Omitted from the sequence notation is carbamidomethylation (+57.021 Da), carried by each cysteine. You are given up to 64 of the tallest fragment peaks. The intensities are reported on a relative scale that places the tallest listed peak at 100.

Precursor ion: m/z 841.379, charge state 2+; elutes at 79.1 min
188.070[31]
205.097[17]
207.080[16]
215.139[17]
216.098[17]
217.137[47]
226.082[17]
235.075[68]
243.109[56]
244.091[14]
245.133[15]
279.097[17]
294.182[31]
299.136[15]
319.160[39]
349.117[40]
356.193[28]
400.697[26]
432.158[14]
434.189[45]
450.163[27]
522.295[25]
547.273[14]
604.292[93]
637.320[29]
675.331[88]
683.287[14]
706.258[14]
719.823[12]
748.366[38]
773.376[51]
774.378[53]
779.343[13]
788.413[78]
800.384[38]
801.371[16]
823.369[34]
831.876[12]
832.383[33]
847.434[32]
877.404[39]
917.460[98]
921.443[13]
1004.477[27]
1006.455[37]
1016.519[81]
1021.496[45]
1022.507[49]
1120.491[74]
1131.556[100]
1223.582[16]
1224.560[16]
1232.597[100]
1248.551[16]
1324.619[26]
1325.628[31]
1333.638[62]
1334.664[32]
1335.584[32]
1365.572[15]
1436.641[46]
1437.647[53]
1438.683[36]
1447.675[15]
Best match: M[Oxidation]SNTTDVELAGLDGDK
Estimated confidence: almost certain
PTMs: oxidation on M1; Intensity explained: 44%; Cleavages seen: 12 of 15; Protein match: Protein transport protein Sec24C (SEC24C, P53992); Position in protein: 772-787; Species: Homo sapiens; Measured neutral mass: 1680.743 Da; Stretches of unproven order: M1-S2, G14-K16
Fragment ions: y3 319.160, y4 434.189, y5 547.273, y6 604.292, y7 675.331, y8 788.413, y9 917.460, y10 1016.519, y11 1131.556, y12 1232.597, y13 1333.638, y14 1447.675, b2 235.075, b3 349.117, b4 450.163, b4-H2O 432.158, a2 207.080, p-H2O^2+ 832.383, internal NT 216.098

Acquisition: This sample is of Homo sapiens origin. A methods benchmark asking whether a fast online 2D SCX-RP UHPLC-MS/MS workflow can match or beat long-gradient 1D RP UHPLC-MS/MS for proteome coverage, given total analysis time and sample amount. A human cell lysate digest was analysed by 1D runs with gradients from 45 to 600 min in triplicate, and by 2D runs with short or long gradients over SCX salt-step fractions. The sample: run type: fraction series; material: cell lysate tryptic digest; method: 2D SCX-RP UHPLC-MS/MS, long gradients; fraction: SCX 10 mM salt step. Tandem mass spectra were obtained by HCD.